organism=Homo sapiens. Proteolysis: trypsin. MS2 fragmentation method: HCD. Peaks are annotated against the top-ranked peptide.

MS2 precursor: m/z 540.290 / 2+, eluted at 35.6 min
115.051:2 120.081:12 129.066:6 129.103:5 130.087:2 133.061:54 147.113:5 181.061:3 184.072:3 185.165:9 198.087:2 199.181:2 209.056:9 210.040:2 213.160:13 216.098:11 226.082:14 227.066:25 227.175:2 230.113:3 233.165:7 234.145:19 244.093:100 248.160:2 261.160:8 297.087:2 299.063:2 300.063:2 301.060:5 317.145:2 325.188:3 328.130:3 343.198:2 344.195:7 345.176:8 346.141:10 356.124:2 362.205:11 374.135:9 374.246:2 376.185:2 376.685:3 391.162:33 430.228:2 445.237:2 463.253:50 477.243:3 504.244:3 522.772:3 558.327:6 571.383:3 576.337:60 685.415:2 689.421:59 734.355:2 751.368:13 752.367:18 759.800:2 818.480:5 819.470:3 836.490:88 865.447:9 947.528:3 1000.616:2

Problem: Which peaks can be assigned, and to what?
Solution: y1 +K 147.113, y2 +S 234.145, y3 +Q 362.205, y4 +T 463.253, y5 +L 576.337, y6 +L 689.421, y7 +F 836.490, b2 +DQ 244.093, b3 +F 391.162, b4 +L 504.244, y1-18 129.103, y1-17 130.087, y3-18 344.195, y3-17 345.176, y4-18 445.237, y5-18 558.327, y7-18 818.480, y7-17 819.470, y8-17 947.528, b2-18 226.082, b2-17 227.066, b3-17 374.135, a2 216.098, LL-28 internal 199.181, LL internal 227.175, TQ internal 230.113, FL-28 internal 233.165, FL internal 261.160, TQS internal 317.145, LTQ-18 internal 325.188, LTQ internal 343.198, FLL internal 374.246, LTQS internal 430.228, imm F 120.081

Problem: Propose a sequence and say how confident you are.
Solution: DQFLLTQSK (confidence 99%)